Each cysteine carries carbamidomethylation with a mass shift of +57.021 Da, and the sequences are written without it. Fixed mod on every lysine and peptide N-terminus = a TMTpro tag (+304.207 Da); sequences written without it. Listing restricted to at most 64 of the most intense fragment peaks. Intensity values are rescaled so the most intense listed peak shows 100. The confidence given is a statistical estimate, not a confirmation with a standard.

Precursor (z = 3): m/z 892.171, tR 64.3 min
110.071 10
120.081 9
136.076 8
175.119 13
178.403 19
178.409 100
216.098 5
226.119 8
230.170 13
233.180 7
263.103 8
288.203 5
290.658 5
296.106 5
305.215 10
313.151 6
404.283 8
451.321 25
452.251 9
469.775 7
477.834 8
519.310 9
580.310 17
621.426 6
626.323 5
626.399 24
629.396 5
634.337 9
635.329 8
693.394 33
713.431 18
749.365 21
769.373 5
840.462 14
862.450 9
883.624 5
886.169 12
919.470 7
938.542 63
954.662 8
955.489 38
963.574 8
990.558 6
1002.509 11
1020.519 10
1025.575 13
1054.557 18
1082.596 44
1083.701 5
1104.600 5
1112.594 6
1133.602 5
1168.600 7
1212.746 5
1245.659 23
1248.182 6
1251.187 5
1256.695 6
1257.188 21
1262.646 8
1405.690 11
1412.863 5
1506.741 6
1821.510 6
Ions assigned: intact tag (305.215), b1 (404.283), y1 (451.321), y3++ (477.834), b2 (519.310), b3 (634.337), b4 (749.365), b5 (862.450), y2 (883.624), precursor-H2O+++ (886.169), b6 (919.470), y3 (954.662), y12++ (963.574), b7-H2O (1002.509), b7 (1020.519), y4 (1083.701), b15++ (1112.594), b8 (1133.602), y5 (1212.746), b9 (1262.646), y7 (1412.863)
Putative IDs:
1) VDDDLGTIESLEEAKK, 99%
Formula: C98[13C]21H199N21[15N]6O40
Calculated mass: 2673.4894 Da
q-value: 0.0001
Protein match: Myosin-10 (MYH10, P35580)
Taxon: Homo sapiens
Observed mass: 2673.491 Da

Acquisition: Organism of origin: Homo sapiens. For digestion, trypsin was used. MS2 spectra: HCD, acquired on Orbitrap Fusion Lumos.